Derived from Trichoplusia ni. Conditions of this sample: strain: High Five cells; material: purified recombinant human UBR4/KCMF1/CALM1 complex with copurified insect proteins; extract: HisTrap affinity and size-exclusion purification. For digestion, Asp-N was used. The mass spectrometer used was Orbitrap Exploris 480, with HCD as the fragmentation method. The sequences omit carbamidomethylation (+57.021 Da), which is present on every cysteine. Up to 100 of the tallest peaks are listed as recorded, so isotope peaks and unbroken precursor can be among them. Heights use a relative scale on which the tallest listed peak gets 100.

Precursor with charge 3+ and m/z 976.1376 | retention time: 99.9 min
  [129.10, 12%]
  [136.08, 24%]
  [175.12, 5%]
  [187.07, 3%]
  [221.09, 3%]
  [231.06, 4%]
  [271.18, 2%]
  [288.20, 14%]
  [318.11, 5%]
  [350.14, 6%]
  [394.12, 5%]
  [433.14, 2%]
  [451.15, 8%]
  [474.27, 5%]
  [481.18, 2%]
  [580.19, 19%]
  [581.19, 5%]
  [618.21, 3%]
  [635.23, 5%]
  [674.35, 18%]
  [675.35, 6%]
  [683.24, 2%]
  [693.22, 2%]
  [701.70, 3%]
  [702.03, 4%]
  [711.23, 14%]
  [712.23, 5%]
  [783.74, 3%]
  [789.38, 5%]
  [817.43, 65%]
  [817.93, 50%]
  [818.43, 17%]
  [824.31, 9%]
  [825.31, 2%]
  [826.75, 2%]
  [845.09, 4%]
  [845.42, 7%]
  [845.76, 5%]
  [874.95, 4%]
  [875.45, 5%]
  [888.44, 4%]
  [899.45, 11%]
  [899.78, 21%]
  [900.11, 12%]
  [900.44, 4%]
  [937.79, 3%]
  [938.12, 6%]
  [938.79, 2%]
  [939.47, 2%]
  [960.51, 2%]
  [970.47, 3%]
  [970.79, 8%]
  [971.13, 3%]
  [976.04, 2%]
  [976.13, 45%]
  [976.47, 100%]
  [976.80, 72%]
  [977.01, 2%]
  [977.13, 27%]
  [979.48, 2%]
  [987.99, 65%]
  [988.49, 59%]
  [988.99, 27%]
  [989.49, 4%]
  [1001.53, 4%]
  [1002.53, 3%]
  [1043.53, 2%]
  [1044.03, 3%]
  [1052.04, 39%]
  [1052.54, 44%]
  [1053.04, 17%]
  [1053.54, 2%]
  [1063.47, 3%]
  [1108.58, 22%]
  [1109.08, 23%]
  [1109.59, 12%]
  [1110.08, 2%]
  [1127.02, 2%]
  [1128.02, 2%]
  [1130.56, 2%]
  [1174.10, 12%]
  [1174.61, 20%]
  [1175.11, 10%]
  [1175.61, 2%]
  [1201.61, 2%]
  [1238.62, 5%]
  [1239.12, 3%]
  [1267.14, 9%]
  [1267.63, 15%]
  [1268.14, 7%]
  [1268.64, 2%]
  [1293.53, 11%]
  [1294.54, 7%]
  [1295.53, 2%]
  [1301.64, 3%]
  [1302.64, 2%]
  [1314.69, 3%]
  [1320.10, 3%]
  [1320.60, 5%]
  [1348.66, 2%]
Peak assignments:
976.47	prec+++ isotope
976.80	prec+++ 2nd isotope
987.99	y17++
817.43	y14++
988.49	y17++ isotope
817.93	y14++ isotope
976.13	prec+++
1052.54	y18++ isotope
1052.04	y18++
988.99	y17++ 2nd isotope
977.13	prec+++ 3rd isotope
136.08	immonium Y
1109.08	y19++ isotope
1108.58	y19++
899.78	y23+++ isotope
1174.61	y20++ isotope
580.19	b5+
674.35	y6+
818.43	y14++ 2nd isotope
1053.04	y18++ 2nd isotope
1267.63	y22++ isotope
711.23	b6+
288.20	y2+
1174.10	y20++
1109.59	y19++ 2nd isotope
900.11	y23+++ 2nd isotope
899.45	y23+++
1293.53	b11+
1175.11	y20++ 2nd isotope
1267.14	y22++
824.31	b7+
451.15	b4+
1294.54	b11+ isotope
1268.14	y22++ 2nd isotope
845.42	y22+++ isotope
350.14	internal YGE
675.35	y6+ isotope
938.12	y24+++ isotope
175.12	y1+
318.11	internal GEM
875.45	y15++ isotope
845.76	y22+++ 2nd isotope
474.27	y4+
581.19	b5+ isotope
712.23	b6+ isotope
1238.62	y21++
394.12	b3+
1320.60	b23++ isotope
789.38	y7+
845.09	y22+++
1001.53	y9+
888.44	y8+
989.49	y17++ 3rd isotope
231.06	b2+
874.95	y15++
1002.53	y9+ isotope
1314.69	y12+
221.09	internal YG
937.79	y24+++
1239.12	y21++ isotope
187.07	internal GE
1044.03	y18-NH3++ isotope
1320.10	b23++
693.22	b6-H2O+
1053.54	y18++ 3rd isotope
1127.02	b19++
1110.08	y19++ 3rd isotope
433.14	b4-H2O+
1043.53	y18-NH3++
1201.61	y11+
271.18	y2-NH3+
481.18	internal YGEM
825.31	b7+ isotope
1130.56	y10+
939.47	y16++
683.24	a6+
1175.61	y20++ 3rd isotope
1348.66	y23++
1268.64	y22++ 3rd isotope
ID: DDYGEMIKPEDYRLAEIVDAEGEIR, probability 90%
Formula: C126H196N32O46S | Calculated monoisotopic mass: 2925.3702 Da | Precursor error: +7.1 ppm | Matched intensity: 94% | Bond coverage: 21 of 24 | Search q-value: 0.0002 | Organism: Trichoplusia ni